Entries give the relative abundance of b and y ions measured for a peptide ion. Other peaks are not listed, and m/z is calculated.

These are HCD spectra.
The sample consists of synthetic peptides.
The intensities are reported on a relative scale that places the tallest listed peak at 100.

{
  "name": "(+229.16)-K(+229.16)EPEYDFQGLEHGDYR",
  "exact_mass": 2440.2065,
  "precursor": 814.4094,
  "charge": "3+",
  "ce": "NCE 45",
  "peaks": [[175.119, 37, "y1"], [294.218, 6, "b1(2+)"], [338.182, 100, "y2"], [358.739, 15, "b2(2+)"], [407.265, 5, "b3(2+)"], [453.209, 1, "y3"], [471.787, 17, "b4(2+)"], [510.231, 6, "y4"], [553.318, 4, "b5(2+)"], [587.428, 14, "b1"], [610.832, 40, "b6(2+)"], [647.290, 14, "y5"], [684.366, 4, "b7(2+)"], [716.471, 12, "b2"], [748.395, 3, "b8(2+)"], [776.332, 4, "y6"], [776.906, 2, "b9(2+)"], [889.416, 2, "y7"], [942.566, 4, "b4"], [946.438, 7, "y8"], [1074.496, 2, "y9"], [1105.629, 1, "b5"], [1220.656, 7, "b6"]]
}

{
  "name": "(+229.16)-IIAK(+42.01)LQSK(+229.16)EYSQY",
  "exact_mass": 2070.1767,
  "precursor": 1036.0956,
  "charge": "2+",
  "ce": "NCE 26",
  "peaks": [[310.140, 8, "y2"], [343.254, 100, "b1"], [397.172, 5, "y3"], [456.338, 73, "b2"], [527.375, 47, "b3"], [560.235, 4, "y4"], [689.278, 4, "y5"], [691.960, 30, "b8(2+)"], [697.481, 57, "b4"], [756.482, 69, "b9(2+)"], [810.565, 49, "b5"], [838.013, 95, "b10(2+)"], [881.529, 57, "b11(2+)"], [938.624, 33, "b6"], [945.559, 97, "b12(2+)"], [1025.656, 11, "b7"], [1046.536, 11, "y6"], [1133.568, 28, "y7"], [1261.626, 22, "y8"], [1374.710, 16, "y9"], [1382.914, 4, "b8"], [1544.816, 9, "y10"], [1615.853, 12, "y11"], [1728.937, 9, "y12"]]
}

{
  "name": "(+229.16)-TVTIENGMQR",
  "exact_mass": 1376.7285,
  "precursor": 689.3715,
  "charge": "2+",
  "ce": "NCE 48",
  "peaks": [[175.119, 94, "y1"], [303.178, 17, "y2"], [331.218, 96, "b1"], [430.286, 59, "b2"], [434.218, 7, "y3"], [491.239, 19, "y4"], [531.334, 100, "b3"], [605.282, 32, "y5"], [644.418, 31, "b4"], [734.325, 8, "y6"], [773.461, 33, "b5"], [847.409, 5, "y7"], [887.504, 9, "b6"], [944.525, 9, "b7"], [948.457, 5, "y8"], [1047.525, 3, "y9"]]
}

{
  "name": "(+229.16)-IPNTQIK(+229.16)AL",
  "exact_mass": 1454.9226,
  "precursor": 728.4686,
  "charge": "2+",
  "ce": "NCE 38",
  "peaks": [[343.254, 100, "b1"], [440.307, 2, "b2"], [557.345, 7, "y8(2+)"], [560.397, 29, "y3"], [627.403, 11, "b7(2+)"], [655.398, 3, "b4"], [662.921, 12, "b8(2+)"], [673.481, 15, "y4"], [783.456, 10, "b5"], [801.540, 6, "y5"], [896.540, 4, "b6"], [902.587, 11, "y6"], [1016.630, 6, "y7"], [1113.683, 100, "y8"]]
}

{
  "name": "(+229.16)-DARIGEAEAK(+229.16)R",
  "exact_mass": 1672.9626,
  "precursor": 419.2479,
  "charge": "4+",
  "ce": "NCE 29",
  "peaks": [[175.119, 4, "y1"], [286.671, 3, "b3(2+)"], [302.211, 8, "y3(2+)"], [345.197, 32, "b1"], [402.250, 6, "y5(2+)"], [416.234, 1, "b2"], [436.245, 4, "b6(2+)"], [443.932, 100, "y10(3+)"], [466.772, 2, "y6(2+)"], [471.764, 3, "b7(2+)"], [495.283, 10, "y7(2+)"], [500.624, 10, "b10(3+)"], [536.285, 6, "b8(2+)"], [551.825, 5, "y8(2+)"]]
}

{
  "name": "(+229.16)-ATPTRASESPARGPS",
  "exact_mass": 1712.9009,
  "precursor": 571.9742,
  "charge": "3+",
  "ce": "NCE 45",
  "peaks": [[203.103, 43, "y2"], [260.124, 15, "y3"], [292.661, 10, "y6(2+)"], [301.207, 37, "b1"], [378.732, 13, "b5(2+)"], [402.255, 100, "b2"], [414.250, 2, "b6(2+)"], [416.225, 8, "y4"], [457.766, 6, "b7(2+)"], [487.262, 8, "y5"], [522.288, 24, "b8(2+)"], [557.784, 3, "y11(2+)"], [565.804, 36, "b9(2+)"], [584.315, 43, "y6"], [600.355, 17, "b4"], [614.330, 8, "b10(2+)"], [649.849, 20, "b11(2+)"], [656.834, 4, "y13(2+)"], [671.347, 41, "y7"], [800.390, 14, "y8"], [887.422, 22, "y9"], [958.459, 22, "y10"], [1114.560, 4, "y11"]]
}

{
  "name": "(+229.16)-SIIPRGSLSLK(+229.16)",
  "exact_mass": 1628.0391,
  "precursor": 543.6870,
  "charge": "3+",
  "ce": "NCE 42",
  "peaks": [[317.202, 34, "b1"], [376.276, 51, "y1"], [398.766, 16, "b5(2+)"], [427.276, 3, "b6(2+)"], [430.286, 74, "b2"], [470.793, 4, "b7(2+)"], [489.360, 26, "y2"], [527.335, 2, "b8(2+)"], [543.370, 100, "b3"], [543.845, 14, "y8(2+)"], [570.851, 7, "b9(2+)"], [576.392, 48, "y3"], [600.387, 8, "y9(2+)"], [627.393, 4, "b10(2+)"], [640.423, 1, "b4"], [656.929, 6, "y10(2+)"], [689.476, 10, "y4"], [776.508, 5, "y5"], [833.529, 16, "y6"], [1086.683, 2, "y8"], [1140.694, 1, "b9"]]
}

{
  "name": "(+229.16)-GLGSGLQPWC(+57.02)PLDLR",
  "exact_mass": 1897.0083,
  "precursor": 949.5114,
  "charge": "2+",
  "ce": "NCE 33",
  "peaks": [[175.119, 19, "y1"], [287.192, 14, "b1"], [288.203, 100, "y2"], [400.276, 11, "b2"], [403.230, 2, "y3"], [457.297, 9, "b3"], [544.329, 10, "b4"], [601.351, 11, "b5"], [613.367, 10, "y5"], [714.435, 21, "b6"], [773.397, 6, "y6"], [842.493, 61, "b7"], [1056.530, 30, "y8"], [1125.625, 6, "b9"], [1184.588, 6, "y9"], [1285.656, 9, "b10"], [1354.694, 6, "y11"], [1441.726, 2, "y12"], [1498.747, 9, "y13"], [1610.820, 14, "b13"], [1611.831, 2, "y14"]]
}

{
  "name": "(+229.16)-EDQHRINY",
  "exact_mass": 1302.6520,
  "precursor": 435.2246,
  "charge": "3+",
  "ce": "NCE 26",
  "peaks": [[182.081, 25, "y1"], [296.124, 5, "y2"], [351.688, 11, "y5(2+)"], [359.213, 5, "b1"], [370.182, 5, "b4(2+)"], [415.717, 9, "y6(2+)"], [448.233, 35, "b5(2+)"], [473.230, 6, "y7(2+)"], [474.240, 100, "b2"], [504.775, 12, "b6(2+)"], [561.796, 89, "b7(2+)"], [565.309, 22, "y4"], [602.298, 23, "b3"], [702.368, 18, "y5"], [739.357, 2, "b4"]]
}